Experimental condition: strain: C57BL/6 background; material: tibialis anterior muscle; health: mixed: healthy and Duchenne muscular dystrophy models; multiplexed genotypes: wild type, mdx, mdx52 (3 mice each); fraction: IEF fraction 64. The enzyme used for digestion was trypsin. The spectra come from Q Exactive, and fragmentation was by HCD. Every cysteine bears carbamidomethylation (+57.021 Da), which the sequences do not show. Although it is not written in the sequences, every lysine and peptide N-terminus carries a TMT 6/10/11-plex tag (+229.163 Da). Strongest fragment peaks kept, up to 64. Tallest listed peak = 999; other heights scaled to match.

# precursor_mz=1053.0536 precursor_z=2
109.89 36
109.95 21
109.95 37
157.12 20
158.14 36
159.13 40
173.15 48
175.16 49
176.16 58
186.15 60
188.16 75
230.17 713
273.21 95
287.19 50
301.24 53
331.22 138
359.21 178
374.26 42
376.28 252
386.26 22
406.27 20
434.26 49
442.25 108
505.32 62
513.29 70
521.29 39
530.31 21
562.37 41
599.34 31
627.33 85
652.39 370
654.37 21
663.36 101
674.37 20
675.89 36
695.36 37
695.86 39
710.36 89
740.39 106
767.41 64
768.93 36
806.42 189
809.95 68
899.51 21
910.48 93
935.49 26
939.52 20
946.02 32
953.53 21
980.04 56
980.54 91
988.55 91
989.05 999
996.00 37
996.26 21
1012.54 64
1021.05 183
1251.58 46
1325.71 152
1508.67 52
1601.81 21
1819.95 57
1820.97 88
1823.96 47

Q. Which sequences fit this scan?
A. EM(+15.99)ANM(+15.99)KEEFEK (90%)

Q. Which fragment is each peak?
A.
tag ion 230.17
y3 652.39
y1 376.28
precursor-CH4SO^2 1021.05
b1 359.21
a1 331.22
b2-CH4SO 442.25
y5 910.48
b4-CH4SO 627.33
b3-CH4SO 513.29
y2 505.32

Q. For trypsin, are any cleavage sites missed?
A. 1 in total, after K6.

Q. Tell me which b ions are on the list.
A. b1.